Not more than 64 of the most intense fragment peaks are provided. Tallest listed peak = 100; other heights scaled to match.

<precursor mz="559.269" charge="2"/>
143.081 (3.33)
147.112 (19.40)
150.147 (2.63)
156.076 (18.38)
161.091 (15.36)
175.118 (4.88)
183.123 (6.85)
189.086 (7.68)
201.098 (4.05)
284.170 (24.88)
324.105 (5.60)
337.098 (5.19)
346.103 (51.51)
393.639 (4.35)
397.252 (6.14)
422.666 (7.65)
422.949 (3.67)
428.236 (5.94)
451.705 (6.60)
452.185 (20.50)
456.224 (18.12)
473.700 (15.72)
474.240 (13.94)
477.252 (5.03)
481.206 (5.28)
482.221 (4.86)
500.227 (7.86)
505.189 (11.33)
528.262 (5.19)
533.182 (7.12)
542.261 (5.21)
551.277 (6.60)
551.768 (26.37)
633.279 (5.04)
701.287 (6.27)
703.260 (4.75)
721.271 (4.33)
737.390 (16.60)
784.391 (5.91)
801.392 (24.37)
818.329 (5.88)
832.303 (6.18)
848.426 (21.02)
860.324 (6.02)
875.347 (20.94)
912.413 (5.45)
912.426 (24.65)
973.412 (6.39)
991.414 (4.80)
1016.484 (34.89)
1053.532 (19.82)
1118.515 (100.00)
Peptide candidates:
1. TSQM[Oxidation]QELHK: 0.99
Formula: C45H76N14O17S
Cleavages seen: 6 of 8
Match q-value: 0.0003
From protein: U4/U6 small nuclear ribonucleoprotein Prp4 (PRPF4, O43172)
Location: 208-216
Precursor neutral mass: 1116.523 Da
Assignments:
147.112: y1
161.091: a2
189.086: b2
284.170: y2
397.252: y3
456.224: y7-H2O^2+
500.227: y8-NH3^2+
703.260: b6-H2O
721.271: b6
737.390: y6-CH4SO
801.392: y6
912.426: y7-NH3
1016.484: y8

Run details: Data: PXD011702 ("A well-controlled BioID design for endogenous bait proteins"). Source species: Homo sapiens. Conditions of this sample: strain: HCT116; material: cells; treatment: doxorubicin and biotin; dose: doxorubicin 1 µM; biotin 50 µM; time: 24 h; medium: McCoy's 5A with dialyzed FBS; extract: streptavidin enrichment of biotinylated proteins. Protease for the digest: trypsin. Acquired on Q Exactive. Note that fragments of known charge are reported as if singly charged.